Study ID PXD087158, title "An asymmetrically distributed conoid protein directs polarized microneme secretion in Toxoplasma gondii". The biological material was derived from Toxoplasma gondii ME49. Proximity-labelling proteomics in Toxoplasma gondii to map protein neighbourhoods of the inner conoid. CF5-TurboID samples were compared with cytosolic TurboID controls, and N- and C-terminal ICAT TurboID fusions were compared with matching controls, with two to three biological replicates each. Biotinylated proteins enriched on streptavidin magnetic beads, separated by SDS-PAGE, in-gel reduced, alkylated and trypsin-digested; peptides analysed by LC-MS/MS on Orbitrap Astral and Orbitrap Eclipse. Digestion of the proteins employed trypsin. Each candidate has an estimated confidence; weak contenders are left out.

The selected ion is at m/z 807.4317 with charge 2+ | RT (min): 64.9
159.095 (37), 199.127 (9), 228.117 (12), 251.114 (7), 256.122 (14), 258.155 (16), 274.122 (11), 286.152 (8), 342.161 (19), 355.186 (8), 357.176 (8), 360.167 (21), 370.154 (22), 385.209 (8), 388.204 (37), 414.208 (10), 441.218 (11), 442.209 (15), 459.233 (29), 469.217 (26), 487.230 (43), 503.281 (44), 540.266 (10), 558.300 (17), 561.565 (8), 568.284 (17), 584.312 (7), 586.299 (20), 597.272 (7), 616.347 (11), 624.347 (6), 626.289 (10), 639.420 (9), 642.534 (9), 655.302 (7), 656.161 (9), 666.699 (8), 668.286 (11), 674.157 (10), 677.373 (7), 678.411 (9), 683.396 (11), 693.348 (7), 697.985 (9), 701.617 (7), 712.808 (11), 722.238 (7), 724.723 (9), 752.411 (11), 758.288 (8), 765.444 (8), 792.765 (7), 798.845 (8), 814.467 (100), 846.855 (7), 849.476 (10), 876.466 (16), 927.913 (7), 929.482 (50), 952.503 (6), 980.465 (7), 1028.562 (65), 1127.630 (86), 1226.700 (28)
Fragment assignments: y7 (814.467), y10 (1127.630), y9 (1028.562), y4 (503.281), b5 (487.230), a5 (459.233), y11 (1226.700), b5-H2O (469.217), b4-H2O (370.154), b6 (586.299), a6 (558.300), b6-H2O (568.284), WV internal (286.152), N(+0.98)LQ internal (357.176)
Peptide call: GGSWVVVDPTIN(+0.98)LQK (60%) / GGSWVVVDPTINLQ(+0.98)K (30%) / something else (10%)
The fragments leave the site open.
From protein: Acetyl-CoA carboxylase ACC1 (ACC1, S8FE00) | Protein positions: 2385-2399